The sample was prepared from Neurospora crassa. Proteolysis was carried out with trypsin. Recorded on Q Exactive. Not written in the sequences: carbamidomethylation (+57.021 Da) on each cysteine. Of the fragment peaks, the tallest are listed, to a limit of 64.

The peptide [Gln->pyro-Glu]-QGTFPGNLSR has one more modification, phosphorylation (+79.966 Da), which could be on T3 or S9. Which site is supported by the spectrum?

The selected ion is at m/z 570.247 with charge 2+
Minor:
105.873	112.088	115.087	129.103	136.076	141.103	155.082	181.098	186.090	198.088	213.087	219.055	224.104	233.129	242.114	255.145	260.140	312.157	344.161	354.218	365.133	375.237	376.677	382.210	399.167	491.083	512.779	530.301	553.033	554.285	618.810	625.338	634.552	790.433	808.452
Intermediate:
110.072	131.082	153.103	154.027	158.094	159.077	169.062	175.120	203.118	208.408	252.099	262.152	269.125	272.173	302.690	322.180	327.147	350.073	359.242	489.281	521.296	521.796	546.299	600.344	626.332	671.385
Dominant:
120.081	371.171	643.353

The site turns out to be T3: [Gln->pyro-Glu]-QGT[Phospho]FPGNLSR. Ion evidence (y6²⁺ at 322.180, y5 at 546.299 and y6 at 643.353) fits T3, not S9.

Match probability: 99%
Annotated peaks: 175.120 -> y1, 262.152 -> y2, 375.237 -> y3, 489.281 -> y4, 546.299 -> y5, 643.353 -> y6, 322.180 -> y6²⁺, 790.433 -> y7, 169.062 -> b2, 350.073 -> b3, 158.094 -> y1-NH3, 625.338 -> y6-H2O, 626.332 -> y6-NH3, 252.099 -> b3-H3PO4, 399.167 -> b4-H3PO4, 155.082 -> int PG, 269.125 -> int PGN, 382.210 -> int PGNL, 112.088 -> R-NH3 immonium, 120.081 -> F immonium